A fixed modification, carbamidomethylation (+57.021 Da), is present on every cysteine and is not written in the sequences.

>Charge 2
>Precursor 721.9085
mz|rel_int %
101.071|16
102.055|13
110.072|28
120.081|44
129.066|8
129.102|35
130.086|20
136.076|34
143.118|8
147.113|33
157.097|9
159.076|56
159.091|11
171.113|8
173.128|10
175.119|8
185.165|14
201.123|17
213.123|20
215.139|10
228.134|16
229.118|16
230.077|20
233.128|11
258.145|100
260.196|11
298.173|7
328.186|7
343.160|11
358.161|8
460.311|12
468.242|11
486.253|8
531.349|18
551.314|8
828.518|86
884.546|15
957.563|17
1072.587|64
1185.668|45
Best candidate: TGVLDEPSIATVLK (99%)
Formula: C64H111N15O22 | Error: -0.3 ppm | Share of listed intensity explained: 67% | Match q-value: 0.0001 | Precursor neutral mass: 1441.802 Da | Order not fixed by the main ion series: T1-G2, P7-I9, T11-V12
Fragment matches:
- 102.06: Imm-E
- 129.10: y1-H2O
- 130.09: y1-NH3
- 147.11: y1
- 157.10: int GV
- 159.08: b2
- 173.13: int SI-CO
- 201.12: int SI
- 229.12: int LD
- 258.15: b3
- 260.20: y2
- 328.19: int VLD
- 358.16: int LDE
- 460.31: y4
- 468.24: b5-H2O
- 486.25: b5
- 531.35: y5
- 828.52: y8
- 957.56: y9
- 1072.59: y10
- 1185.67: y11

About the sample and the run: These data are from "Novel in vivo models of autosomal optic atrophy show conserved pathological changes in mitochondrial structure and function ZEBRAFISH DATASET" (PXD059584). Sample origin: Danio rerio. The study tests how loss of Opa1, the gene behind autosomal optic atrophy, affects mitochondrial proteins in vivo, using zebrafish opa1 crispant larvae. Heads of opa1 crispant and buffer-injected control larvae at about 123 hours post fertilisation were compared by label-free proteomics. Conditions of this sample: material: larval heads. Peptides were generated by digestion with trypsin. MS instrument: Q Exactive. Where isotope peaks gave a fragment's charge, it was converted to its singly charged m/z.